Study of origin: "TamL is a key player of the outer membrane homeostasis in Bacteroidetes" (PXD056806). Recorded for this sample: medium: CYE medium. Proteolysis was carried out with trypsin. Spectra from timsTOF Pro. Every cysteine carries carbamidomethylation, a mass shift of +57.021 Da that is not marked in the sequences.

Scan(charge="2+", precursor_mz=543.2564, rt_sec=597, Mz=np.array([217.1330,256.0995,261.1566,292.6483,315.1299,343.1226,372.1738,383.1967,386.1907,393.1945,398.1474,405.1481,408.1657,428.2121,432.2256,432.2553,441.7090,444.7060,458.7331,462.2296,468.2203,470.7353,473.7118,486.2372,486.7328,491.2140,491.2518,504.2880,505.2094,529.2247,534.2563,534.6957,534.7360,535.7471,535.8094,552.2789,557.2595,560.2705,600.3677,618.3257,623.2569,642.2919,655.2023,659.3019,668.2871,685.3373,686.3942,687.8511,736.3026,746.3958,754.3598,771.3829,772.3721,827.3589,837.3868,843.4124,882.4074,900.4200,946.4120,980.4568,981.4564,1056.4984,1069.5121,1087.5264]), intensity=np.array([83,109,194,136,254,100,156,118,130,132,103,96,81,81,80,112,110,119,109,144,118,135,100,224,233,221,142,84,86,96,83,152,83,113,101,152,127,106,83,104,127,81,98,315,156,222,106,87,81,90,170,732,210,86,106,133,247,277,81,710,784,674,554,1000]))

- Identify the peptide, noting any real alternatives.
  NAELEHMNK
Posterior probability: 99%

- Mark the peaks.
  * 771.3829 = y6
* 900.4200 = y7
* 315.1299 = b3
* 882.4074 = y7-H2O
* 486.2372 = y8++
* 261.1566 = y2
* 754.3598 = y6-NH3
* 372.1738 = internal ELE
* 386.1907 = y6++
* 557.2595 = b5
* 441.7090 = y7-H2O++
* 398.1474 = internal EHM
* 534.2563 = parent-H2O++
* 534.7360 = parent-NH3++
* 428.2121 = b4

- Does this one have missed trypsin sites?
  No site was missed.

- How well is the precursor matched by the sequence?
  The calculated m/z is 543.2558, so the error is +1.0 ppm.